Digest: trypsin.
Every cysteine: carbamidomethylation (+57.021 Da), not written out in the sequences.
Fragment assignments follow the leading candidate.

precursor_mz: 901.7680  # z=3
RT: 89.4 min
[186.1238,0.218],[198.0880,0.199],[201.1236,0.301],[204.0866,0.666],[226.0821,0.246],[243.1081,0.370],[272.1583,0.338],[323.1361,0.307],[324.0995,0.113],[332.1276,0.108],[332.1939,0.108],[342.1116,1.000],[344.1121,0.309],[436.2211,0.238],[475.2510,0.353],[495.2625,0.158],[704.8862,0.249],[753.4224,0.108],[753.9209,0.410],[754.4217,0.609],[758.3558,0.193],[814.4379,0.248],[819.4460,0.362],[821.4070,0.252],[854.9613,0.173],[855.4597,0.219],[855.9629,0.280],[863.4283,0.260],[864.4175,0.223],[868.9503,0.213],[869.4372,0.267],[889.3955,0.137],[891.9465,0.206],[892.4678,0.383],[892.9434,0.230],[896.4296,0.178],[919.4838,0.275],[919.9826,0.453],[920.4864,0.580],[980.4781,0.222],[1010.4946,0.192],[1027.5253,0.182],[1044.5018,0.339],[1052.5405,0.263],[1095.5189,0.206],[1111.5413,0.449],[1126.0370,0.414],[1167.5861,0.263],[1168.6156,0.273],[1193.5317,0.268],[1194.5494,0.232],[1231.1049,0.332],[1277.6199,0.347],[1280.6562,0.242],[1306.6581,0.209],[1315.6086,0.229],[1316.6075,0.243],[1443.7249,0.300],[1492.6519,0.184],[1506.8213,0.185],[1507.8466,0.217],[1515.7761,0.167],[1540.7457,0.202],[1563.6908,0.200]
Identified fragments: y19++ (1126.04); b2 (243.11); y18++ (1044.50); y21++ (1231.10); b3-NH3 (323.14); y12 (1443.72); y9 (1052.54); y10 (1167.59); y15-NH3++ (863.43); y7 (814.44); b2-NH3 (226.08); y11 (1280.66); b4-NH3 (436.22)
Suggested sequence: QNPLYEDTDLAYLDTHYYGGVKK
Est. probability: 0.90
Modifications: none | Elemental formula: C123H179N29O40 | Matched intensity: 21% | Bonds covered: 8 of 22 | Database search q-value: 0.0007 | Order not fixed by the main ion series: Q1-N2, P3-L4, E6-A11, T15-H16, Y17-K23